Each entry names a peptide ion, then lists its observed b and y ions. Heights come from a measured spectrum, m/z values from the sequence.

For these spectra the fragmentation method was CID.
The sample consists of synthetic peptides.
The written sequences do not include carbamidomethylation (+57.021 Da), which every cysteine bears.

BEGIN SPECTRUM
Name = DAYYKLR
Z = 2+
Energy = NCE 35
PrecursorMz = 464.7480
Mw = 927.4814
m/z,Intensity,label
371.716,100,y5++
407.235,87,y6++
579.361,76,y4
416.298,38,y3
742.425,25,y5
288.203,15,y2
350.135,14,b3
187.071,11,b2
175.119,6,y1
290.184,4,y4++
513.198,3,b4
754.377,3,b6
END SPECTRUM

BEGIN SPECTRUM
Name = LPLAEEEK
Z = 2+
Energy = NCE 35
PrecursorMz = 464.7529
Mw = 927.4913
m/z,Intensity,label
408.211,100,y7++
718.362,26,y6
605.278,15,y5
815.415,15,y7
653.350,10,b6
211.144,7,b2
276.155,7,y2
359.685,4,y6++
534.241,4,y4
782.393,4,b7
324.228,3,b3
395.265,2,b4
405.198,2,y3
524.308,2,b5
147.113,1,y1
END SPECTRUM

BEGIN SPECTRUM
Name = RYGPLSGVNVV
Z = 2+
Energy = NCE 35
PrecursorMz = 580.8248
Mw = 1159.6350
m/z,Intensity,label
522.285,100,b10++
472.751,13,b9++
944.495,7,b9
830.452,6,b8
587.330,3,b5
674.362,3,b6
217.155,1,y2
331.198,1,y3
415.730,1,b8++
1043.563,1,b10
END SPECTRUM

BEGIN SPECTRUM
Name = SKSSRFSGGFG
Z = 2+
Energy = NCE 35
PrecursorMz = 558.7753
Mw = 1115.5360
m/z,Intensity,label
901.416,100,y9
521.259,79,b10++
515.259,27,y10++
216.134,20,b2
814.384,16,y8
546.299,14,b5
894.443,13,b9
223.108,11,y2
447.725,10,b9++
837.421,10,b8
780.400,9,b7
451.212,8,y9++
303.166,6,b3
693.368,6,b6
424.183,5,y5
727.352,5,y7
390.198,4,b4
571.251,4,y6
337.151,2,y4
419.214,2,b8++
407.696,1,y8++
END SPECTRUM

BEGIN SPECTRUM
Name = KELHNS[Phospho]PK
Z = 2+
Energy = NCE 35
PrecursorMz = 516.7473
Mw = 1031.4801
m/z,Intensity,label
508.288,100,b4
244.166,33,y2
886.382,26,b7
443.695,24,b7++
775.350,20,y6
331.637,15,y5++
662.266,15,y5
388.179,14,y6++
789.329,14,b6
904.392,12,y7
371.229,11,b3
411.164,11,y3
258.145,9,b2
622.331,8,b5
395.168,6,b6++
525.207,6,y4
263.107,3,y4++
254.648,2,b4++
END SPECTRUM

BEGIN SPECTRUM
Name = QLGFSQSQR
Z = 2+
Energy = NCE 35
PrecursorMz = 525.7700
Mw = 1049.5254
m/z,Intensity,label
748.362,100,b7
876.421,91,b8
175.119,47,y1
518.268,22,y4
303.178,10,y2
661.330,6,b6
242.150,5,b2
259.638,2,y4++
END SPECTRUM

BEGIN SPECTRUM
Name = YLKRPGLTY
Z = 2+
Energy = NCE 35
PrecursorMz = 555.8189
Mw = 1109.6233
m/z,Intensity,label
834.483,100,y7
474.287,57,y8++
465.282,56,b8++
706.388,45,y6
417.745,40,y7++
828.509,35,b7
283.129,19,y2
277.155,18,b2
561.351,16,b4
550.287,11,y5
947.567,8,y8
182.081,6,y1
414.758,5,b7++
929.557,4,b8
715.425,3,b6
396.213,2,y3
405.250,2,b3
END SPECTRUM

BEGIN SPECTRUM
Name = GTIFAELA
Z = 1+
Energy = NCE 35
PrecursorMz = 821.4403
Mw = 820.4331
m/z,Intensity,label
732.393,100,b7
619.309,31,b6
490.266,5,b5
550.287,5,y5
663.371,2,y6
419.229,1,b4
END SPECTRUM

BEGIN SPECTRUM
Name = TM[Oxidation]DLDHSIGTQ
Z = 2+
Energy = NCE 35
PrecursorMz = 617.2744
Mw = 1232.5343
m/z,Intensity,label
929.403,100,b8
544.240,58,b10++
1087.472,56,b10
986.425,33,b9
985.458,27,y9
305.146,17,y3
592.228,13,b5
249.090,12,b2
729.287,12,b6
757.348,12,y7
477.201,10,b4
493.716,10,b9++
816.319,10,b7
870.432,10,y8
248.124,8,y2
364.117,8,b3
505.262,8,y5
642.321,8,y6
418.230,6,y4
365.147,2,b6++
465.205,2,b8++
END SPECTRUM

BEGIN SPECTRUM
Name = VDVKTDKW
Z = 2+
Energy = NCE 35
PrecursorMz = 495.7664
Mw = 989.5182
m/z,Intensity,label
388.719,100,y6++
786.436,32,b7
205.097,25,y1
549.267,19,y4
446.232,15,y7++
677.362,13,y5
776.430,13,y6
658.341,11,b6
215.103,8,b2
333.192,8,y2
393.721,8,b7++
314.171,4,b3
339.184,4,y5++
442.266,4,b4
448.219,4,y3
891.457,4,y7
543.314,2,b5
END SPECTRUM

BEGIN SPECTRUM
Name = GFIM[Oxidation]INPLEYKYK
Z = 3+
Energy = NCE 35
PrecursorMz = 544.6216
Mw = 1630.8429
m/z,Intensity,label
714.384,100,y11++
657.842,34,y10++
584.324,22,y9++
527.782,20,y8++
578.301,12,b5
205.097,11,b2
1054.557,10,y8
310.176,8,y2
465.217,8,b4
318.181,5,b3
661.844,3,b11++
470.761,2,y7++
789.396,2,b7
1167.641,2,y9
438.271,1,y3
743.376,1,b12++
END SPECTRUM

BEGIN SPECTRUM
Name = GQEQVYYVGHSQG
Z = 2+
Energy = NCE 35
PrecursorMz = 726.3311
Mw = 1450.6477
m/z,Intensity,label
910.405,100,y8
485.210,63,y5
967.452,60,b8
747.342,59,y7
688.815,56,b12++
584.279,47,y6
705.320,34,b6
542.257,33,b5
868.384,28,b7
1009.474,26,y9
633.791,20,y11++
1024.473,12,b9
1137.532,12,y10
1266.575,11,y11
428.189,10,y4
1161.532,9,b10
315.130,6,b3
443.188,5,b4
1248.564,5,b11
291.130,4,y3
624.786,4,b11++
581.270,2,b10++
569.270,1,y10++
697.820,1,y12++
END SPECTRUM